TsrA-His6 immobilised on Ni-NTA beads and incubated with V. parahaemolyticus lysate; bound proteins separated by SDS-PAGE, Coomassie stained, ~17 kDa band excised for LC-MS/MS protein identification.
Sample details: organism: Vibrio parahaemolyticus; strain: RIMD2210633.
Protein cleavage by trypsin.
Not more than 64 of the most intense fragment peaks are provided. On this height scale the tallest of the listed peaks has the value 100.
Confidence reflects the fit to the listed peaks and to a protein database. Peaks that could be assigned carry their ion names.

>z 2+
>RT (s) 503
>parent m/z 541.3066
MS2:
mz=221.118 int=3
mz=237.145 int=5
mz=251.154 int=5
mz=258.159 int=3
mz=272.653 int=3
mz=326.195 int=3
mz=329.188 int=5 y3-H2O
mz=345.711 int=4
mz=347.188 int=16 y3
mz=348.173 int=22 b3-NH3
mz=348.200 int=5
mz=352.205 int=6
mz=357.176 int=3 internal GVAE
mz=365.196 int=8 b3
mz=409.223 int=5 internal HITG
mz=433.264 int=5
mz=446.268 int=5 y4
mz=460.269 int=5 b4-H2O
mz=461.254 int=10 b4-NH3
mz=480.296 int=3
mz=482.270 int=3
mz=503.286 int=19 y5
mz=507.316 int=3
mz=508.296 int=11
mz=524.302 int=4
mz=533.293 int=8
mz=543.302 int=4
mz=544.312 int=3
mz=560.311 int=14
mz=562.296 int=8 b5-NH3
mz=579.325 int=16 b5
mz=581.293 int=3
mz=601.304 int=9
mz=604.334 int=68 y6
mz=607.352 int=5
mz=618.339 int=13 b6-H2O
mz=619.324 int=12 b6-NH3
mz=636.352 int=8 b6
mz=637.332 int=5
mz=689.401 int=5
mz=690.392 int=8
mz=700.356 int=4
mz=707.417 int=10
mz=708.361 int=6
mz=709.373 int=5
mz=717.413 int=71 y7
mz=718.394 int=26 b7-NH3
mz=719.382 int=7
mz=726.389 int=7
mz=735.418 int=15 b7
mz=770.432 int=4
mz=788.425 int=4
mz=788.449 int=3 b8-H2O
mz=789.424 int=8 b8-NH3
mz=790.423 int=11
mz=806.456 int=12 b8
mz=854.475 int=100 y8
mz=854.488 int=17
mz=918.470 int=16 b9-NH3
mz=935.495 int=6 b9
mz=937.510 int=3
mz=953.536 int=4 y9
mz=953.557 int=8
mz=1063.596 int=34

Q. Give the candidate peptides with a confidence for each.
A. QVHITGVAEK
P(correct): 99%

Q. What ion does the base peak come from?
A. m/z 854.475 is y8: the last 8 residues (HITGVAEK), charge 1+.

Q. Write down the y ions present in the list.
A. y3, y4, y5, y6, y7, y8 and y9.

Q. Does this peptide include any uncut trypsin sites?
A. None present.

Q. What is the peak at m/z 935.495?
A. m/z 935.495 is identified as b9, representing the first 9 residues (QVHITGVAE), charge 1+.